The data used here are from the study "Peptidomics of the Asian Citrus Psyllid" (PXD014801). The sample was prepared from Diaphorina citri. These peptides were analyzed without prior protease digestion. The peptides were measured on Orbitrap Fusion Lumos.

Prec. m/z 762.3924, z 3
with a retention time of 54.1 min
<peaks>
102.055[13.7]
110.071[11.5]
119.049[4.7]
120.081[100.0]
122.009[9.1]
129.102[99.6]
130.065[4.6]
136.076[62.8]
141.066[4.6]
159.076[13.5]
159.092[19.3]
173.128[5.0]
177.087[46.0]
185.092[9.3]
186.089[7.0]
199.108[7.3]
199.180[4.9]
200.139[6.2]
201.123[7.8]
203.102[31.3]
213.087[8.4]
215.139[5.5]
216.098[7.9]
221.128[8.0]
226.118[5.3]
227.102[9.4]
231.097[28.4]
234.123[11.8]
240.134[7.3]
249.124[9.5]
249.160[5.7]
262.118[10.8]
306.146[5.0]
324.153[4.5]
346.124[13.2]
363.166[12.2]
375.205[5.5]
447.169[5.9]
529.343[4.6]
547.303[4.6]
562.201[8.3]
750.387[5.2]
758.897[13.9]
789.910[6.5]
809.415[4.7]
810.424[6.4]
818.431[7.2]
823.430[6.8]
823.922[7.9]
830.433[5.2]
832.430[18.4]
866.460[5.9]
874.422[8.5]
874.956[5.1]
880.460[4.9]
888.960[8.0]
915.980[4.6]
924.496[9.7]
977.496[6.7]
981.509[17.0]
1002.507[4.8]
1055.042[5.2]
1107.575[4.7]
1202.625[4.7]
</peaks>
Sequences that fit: {"TEDTDAKLKTVVTNFLANFTG": "confident"}
Explained intensity: 60%
Backbone bonds with an ion: 13 of 20
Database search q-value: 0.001
From protein: ATP synthase subunit alpha, mitochondrial-like (LOC108253615, A0A3Q0JCM3)
Position in protein: 526-546
Species: Diaphorina citri
Precursor neutral mass: 2284.155 Da
Stretches of unproven order: T1-E2, A6-L8, T10-V11, V12-N14, T20-G21
Annotated peaks:
102.055  imm E
120.081  imm F
159.076  y2-H2O
173.128  int TV-CO
177.087  y2
186.089  int AN
200.139  int AK
201.123  int TV
203.102  a2
213.087  b2-H2O
216.098  int TN
221.128  int FT-CO
231.097  b2
234.123  int NF-CO
249.124  int FT
262.118  int NF
306.146  y3-H2O
324.153  y3
346.124  b3
363.166  int TNF
375.205  int NFL
447.169  b4
562.201  b5
750.387  b14-NH3²⁺
758.897  b14²⁺
823.430  b15-H2O²⁺
823.922  b15-NH3²⁺
832.430  b15²⁺
874.422  b8
880.460  b16-NH3²⁺
888.960  b16²⁺
915.980  b17-NH3²⁺
924.496  b17²⁺
981.509  b18²⁺
1002.507  b9
1055.042  b19²⁺
1202.625  b11